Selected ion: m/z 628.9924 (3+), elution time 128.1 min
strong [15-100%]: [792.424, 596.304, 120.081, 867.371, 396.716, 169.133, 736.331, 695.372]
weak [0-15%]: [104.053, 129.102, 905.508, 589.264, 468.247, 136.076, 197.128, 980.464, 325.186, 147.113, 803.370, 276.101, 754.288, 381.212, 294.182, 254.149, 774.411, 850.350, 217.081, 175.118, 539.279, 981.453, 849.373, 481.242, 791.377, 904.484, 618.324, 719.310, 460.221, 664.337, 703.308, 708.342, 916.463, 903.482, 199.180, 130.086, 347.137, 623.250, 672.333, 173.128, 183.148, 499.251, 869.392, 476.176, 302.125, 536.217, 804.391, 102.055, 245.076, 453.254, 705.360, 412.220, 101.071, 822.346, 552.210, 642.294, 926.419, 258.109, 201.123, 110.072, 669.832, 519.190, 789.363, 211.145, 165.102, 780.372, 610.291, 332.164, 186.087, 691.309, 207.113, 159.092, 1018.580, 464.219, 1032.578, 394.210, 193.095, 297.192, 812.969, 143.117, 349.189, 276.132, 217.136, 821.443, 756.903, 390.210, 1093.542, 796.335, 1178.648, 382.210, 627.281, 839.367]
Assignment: LAM[+15.9949]QEFMILPVGASSFK
Chance of being right: 99%
Also possible: none close
Calculated mass: 1883.9525 Da
Precursor error: +1.5 ppm
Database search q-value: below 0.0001
From protein: Beta-enolase (Eno3, P21550)
Protein's organism: Mus musculus
Neutral mass: 1883.955 Da
Order not shown by the fragments: L1-M3
Labelled peaks:
immonium Q	101.071
immonium E	102.055
immonium M	104.053
immonium F	120.081
y1-H2O	129.102
y1-NH3	130.086
y1	147.113
PV-CO internal	169.133
LP-CO internal	183.148
PV internal	197.128
LP internal	211.145
PVG internal	254.149
QE internal	258.109
M[+15.9949]Q internal	276.101
y2	294.182
PVGA internal	325.186
b3	332.164
AM[+15.9949]Q internal	347.137
y3	381.212
y8 2+	396.716
PVGAS internal	412.220
y9 2+	453.254
b4	460.221
y4	468.247
PVGASS internal	499.251
QEFM internal	536.217
y5	539.279
M[+15.9949]QEF internal	552.210
b5	589.264
y6	596.304
b6-CH4SO	672.333
y7	695.372
a6	708.342
b6-NH3	719.310
b6	736.331
y8-H2O	774.411
y8	792.424
b7-CH4SO	803.370
b7-H2O	849.373
b7-NH3	850.350
b7	867.371
y9	905.508
b8-CH4SO	916.463
b8	980.464
y10	1018.580
b9	1093.542

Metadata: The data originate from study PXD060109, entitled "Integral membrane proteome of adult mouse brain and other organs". The sample material stems from Mus musculus. Conditions of this sample: genotype: wild type; material: skeletal muscle; extract: integral membrane fraction (carbonate-extracted); time: adult. Peptides were produced with trypsin as the protease.